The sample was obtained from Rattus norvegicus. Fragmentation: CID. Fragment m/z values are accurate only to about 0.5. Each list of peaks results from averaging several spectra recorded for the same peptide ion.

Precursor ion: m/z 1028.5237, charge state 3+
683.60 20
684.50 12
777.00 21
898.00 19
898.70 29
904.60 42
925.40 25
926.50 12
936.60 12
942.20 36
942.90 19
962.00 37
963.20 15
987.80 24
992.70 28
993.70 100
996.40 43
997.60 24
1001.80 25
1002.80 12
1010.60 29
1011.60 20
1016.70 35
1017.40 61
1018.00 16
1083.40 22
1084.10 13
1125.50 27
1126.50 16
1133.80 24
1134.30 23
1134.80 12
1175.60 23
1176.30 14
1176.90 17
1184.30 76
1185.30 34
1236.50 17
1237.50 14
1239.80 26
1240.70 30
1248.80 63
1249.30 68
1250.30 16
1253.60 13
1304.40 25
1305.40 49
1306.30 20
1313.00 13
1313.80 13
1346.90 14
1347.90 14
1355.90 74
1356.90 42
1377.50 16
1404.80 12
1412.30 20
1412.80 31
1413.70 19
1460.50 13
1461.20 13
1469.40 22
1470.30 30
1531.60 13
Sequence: EMITLETTLEKLEGELQEANQSHQALK (prob. 0.99)
Mods: none
Elemental formula: C131H219N35O48S
Share of listed intensity explained: 37%
Bonds covered: 16 of 26
Peak annotations: y14++ 777.00; y16++ 898.00; y8 925.40; y8 isotope 926.50; b25+++ or y25+++ 942.20; y17++ 962.00; y9 996.40; y9 isotope 997.60; y19++ 1083.40; y10 1125.50; y10 isotope 1126.50; y20++ 1133.80; y21++ 1184.30; y22++ 1248.80; y11 1253.60; y23++ 1305.40; b23++ 1313.00; y24++ 1355.90; b24++ 1377.50; y25++ 1412.30; b13 1531.60